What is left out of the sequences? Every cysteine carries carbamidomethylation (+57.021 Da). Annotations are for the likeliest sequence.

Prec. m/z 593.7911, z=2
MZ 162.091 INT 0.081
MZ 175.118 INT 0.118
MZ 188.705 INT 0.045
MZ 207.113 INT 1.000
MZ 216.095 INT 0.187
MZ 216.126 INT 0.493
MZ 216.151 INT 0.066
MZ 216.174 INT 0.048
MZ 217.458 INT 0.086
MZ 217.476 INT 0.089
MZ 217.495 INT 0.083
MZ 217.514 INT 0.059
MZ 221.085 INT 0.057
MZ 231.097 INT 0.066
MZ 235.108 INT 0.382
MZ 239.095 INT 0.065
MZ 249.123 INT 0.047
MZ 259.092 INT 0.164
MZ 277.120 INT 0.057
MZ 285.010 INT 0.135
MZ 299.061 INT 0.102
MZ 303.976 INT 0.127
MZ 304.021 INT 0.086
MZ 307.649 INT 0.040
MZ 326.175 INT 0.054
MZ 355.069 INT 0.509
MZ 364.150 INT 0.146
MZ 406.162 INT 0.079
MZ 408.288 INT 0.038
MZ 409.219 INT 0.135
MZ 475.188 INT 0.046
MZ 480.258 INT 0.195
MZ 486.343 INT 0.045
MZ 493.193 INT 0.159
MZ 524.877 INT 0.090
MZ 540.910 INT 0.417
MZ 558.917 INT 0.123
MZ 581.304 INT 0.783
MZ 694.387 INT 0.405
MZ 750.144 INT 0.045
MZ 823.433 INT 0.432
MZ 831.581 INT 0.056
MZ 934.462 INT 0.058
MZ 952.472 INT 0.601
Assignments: 175.118 [y1] | 409.219 [y3] | 480.258 [y4] | 581.304 [y5] | 694.387 [y6] | 823.433 [y7] | 952.472 [y8] | 235.108 [b2] | 364.150 [b3] | 493.193 [b4] | 934.462 [y8-H2O] | 207.113 [a2] | 231.097 [EE-CO internal] | 249.123 [FE-CO internal] | 259.092 [EE internal] | 277.120 [FE internal] | 406.162 [FEE internal]
Top candidate: SFEEITASFR
Certainty: 0.99
Could also be: none
Molecular formula: C53H79N13O18
Monoisotopic mass: 1185.5666 Da
Explained intensity: 60%
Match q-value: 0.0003
Protein's organism: Danio rerio

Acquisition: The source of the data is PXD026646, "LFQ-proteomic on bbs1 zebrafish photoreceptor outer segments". Organism of origin: Danio rerio. Conditions of this sample: material: photoreceptor outer segments (retina); genotype: wild type sibling; time: adult, 5 months; extract: sucrose gradient enriched outer segments. Enzyme: trypsin. Measured on Q Exactive HF (HCD).